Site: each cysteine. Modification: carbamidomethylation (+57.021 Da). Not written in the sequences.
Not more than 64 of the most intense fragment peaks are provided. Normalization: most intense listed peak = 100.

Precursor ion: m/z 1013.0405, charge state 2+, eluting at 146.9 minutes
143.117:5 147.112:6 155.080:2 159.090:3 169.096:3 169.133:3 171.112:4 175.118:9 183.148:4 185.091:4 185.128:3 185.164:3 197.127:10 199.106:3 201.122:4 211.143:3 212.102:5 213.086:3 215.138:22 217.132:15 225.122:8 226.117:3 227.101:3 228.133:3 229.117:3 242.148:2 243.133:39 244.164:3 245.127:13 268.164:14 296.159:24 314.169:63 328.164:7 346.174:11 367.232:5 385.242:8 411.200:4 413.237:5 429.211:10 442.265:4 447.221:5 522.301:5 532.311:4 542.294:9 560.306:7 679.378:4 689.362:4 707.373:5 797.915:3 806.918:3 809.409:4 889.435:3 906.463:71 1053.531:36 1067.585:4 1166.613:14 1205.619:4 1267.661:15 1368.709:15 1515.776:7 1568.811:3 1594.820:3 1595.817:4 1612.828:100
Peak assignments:
175.118  y1 +R
522.301  y4 +YIA
809.409  y7 +GTE
906.463  y8 +P
1053.531  y9 +F
1166.613  y10 +L
1267.661  y11 +T
1368.709  y12 +T
1515.776  y13 +F
1612.828  y14 +P
806.918  y14++
243.133  b2 +EL
314.169  b3 +A
413.237  b4 +V
889.435  y8-NH3
1594.820  y14-H2O
797.915  y14-H2O++
225.122  b2-H2O
296.159  b3-H2O
215.138  a2
385.242  a4
143.117  AV-CO internal
155.080  PG internal
169.133  VP-CO internal
171.112  AV internal
185.128  LA internal
197.127  VP internal
217.132  PF-CO internal
245.127  PF internal
268.164  AVP internal
328.164  PFT-H2O internal
346.174  PFT internal
447.221  PFTT internal
560.306  PFTTL internal
707.373  PFTTLF internal
1595.817  y14-H2O iso1
Best match: ELAVPFTTLFPGTEYIAR
Confidence: 99%
Elemental formula: C96H145N21O27; Monoisotopic mass: 2024.0619 Da; Mass error: +2.3 ppm; Matched intensity: 84%; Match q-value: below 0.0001; From protein: dipeptidyl-peptidase IV (DPP9, A0A671ULT1); Residues: 360-377

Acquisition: Material from Sparus aurata was analysed. Conditions of this sample: material: skin mucus; treatment: hypoxia. The protease used was trypsin. Which instrument? Q Exactive.